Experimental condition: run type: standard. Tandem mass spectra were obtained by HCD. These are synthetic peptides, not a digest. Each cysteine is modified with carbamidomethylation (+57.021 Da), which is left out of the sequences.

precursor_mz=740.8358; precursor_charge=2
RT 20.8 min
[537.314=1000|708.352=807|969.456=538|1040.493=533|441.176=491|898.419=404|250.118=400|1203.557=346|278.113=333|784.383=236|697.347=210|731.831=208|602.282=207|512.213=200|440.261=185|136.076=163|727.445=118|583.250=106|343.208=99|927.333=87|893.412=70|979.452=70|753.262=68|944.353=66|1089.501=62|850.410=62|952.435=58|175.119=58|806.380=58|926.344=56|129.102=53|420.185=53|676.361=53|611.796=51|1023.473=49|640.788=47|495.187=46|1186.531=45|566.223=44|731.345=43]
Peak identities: y1 (175.119) | y3 (343.208) | y4 (440.261) | y5 (537.314) | y6 (697.347) | y7 (784.383) | y8 (898.419) | y9 (969.456) | y10 (1040.493) | y11 (1203.557) | y11++ (602.282) | b2 (278.113) | b3 (441.176) | b4 (512.213) | b5 (583.250) | b8 (944.353) | y9-NH3 (952.435) | y10-NH3 (1023.473) | y11-NH3 (1186.531) | b4-NH3 (495.187) | b5-NH3 (566.223) | b8-H2O (926.344) | b8-NH3 (927.333) | a2 (250.118) | prec-H2O++ (731.831) | internal YAAN (420.185) | Imm-Y (136.076)
Matches: {"NYYAANSCPPPAR": 0.99}
PTMs: only the fixed ones | Mass error: +0.4 ppm | Matched intensity: 80% | Residues the ladder does not order: N1-Y2, P11-A12